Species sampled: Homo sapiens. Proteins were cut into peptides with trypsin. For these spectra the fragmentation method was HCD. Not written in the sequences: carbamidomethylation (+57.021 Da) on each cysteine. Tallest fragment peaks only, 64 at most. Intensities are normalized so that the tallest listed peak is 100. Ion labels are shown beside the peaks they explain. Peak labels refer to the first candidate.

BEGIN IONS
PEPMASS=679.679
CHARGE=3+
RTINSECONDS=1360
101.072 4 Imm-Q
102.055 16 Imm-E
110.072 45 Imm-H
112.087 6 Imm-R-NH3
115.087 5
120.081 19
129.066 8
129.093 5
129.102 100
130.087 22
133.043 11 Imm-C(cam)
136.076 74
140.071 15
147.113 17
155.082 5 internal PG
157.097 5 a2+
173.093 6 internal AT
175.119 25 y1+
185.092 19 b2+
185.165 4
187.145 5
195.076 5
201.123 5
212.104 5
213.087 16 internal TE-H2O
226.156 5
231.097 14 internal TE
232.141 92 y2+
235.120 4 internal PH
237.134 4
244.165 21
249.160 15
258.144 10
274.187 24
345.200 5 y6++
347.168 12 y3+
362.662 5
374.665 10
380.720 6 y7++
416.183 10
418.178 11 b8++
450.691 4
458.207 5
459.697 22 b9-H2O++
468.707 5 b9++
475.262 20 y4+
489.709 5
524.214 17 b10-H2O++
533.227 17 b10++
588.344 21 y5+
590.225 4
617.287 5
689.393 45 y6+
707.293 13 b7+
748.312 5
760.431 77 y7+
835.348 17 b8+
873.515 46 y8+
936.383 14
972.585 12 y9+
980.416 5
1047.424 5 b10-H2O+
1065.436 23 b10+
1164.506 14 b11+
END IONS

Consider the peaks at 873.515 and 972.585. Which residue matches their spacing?
The spacing comes out at 99.070. That corresponds to valine (V), residue mass 99.068.

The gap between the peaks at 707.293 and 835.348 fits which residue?
It works out to 128.055, which fits glutamine (Q) (residue mass 128.059).

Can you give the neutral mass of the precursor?
The value is 2036.015 Da, the product of (m/z − 1.00728) and 3.

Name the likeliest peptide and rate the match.
SPGPHCAQTEVIATLKN[Deamidated]GR
Confidence: 99%

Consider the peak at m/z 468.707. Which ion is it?
The m/z 468.707 peak is b9++, meaning the first 9 residues (SPGPHCAQT), charge 2+.

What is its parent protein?
Growth-regulated alpha protein (CXCL1, P09341), residues 64 to 82.

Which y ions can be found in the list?
y1, y2, y3, y4, y5, y6, y7, y8 and y9.